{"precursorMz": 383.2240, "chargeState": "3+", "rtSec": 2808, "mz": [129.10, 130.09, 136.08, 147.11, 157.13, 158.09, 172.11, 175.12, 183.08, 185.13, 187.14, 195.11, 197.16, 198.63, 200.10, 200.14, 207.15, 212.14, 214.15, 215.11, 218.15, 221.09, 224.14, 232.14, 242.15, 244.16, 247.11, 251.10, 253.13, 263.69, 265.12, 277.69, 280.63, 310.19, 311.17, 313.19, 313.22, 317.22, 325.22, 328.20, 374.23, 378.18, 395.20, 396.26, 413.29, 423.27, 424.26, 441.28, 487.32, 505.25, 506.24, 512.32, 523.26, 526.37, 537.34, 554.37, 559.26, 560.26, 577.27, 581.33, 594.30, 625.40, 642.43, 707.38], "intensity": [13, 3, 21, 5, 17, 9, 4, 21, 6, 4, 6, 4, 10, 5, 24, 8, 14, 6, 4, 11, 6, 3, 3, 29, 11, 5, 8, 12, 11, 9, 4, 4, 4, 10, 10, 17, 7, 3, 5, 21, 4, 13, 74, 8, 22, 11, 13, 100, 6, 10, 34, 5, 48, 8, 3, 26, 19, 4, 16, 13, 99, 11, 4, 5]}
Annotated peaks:
- y1 +R, 175.12
- y2 +G, 232.14
- y3 +Y, 395.20
- y4 +Q, 523.26
- y5 +A, 594.30
- y6 +I, 707.38
- b2 +KA, 200.14
- b3 +Q, 328.20
- b4 +I, 441.28
- b5 +I, 554.37
- b5(2+), 277.69
- b6 +A, 625.40
- y1-NH3, 158.09
- y2-NH3, 215.11
- y3-NH3, 378.18
- y4-H2O, 505.25
- y4-NH3, 506.24
- y5-NH3, 577.27
- b3-H2O, 310.19
- b3-NH3, 311.17
- b4-H2O, 423.27
- b4-NH3, 424.26
- b4-H2O(2+), 212.14
- b5-NH3, 537.34
- a4, 413.29
- a5, 526.37
- internal IA-CO, 157.13
- internal AQ-CO, 172.11
- internal IA, 185.13
- internal AQ, 200.10
- internal QI-CO, 214.15
- internal YG, 221.09
- internal QI, 242.15
- internal AQI, 313.19
- Imm-Y, 136.08
ID: KAQIIAQYGR, probability 99%
Formula: C51H86N16O14; Calculated mass: 1146.6509 Da; Mass error: -0.7 ppm; Cleavages seen: 8 of 9; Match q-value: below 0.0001; Order not fixed by the main ion series: K1-A2

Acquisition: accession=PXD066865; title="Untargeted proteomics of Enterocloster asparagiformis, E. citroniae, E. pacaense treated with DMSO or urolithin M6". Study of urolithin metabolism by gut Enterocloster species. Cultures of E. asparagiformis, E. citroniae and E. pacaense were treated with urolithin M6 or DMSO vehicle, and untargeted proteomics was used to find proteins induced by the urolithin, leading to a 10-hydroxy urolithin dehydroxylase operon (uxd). Experimental condition: material: cell lysate; treatment: vehicle (DMSO); time: 4 h. Digestion enzyme: trypsin. The data come from Orbitrap Fusion.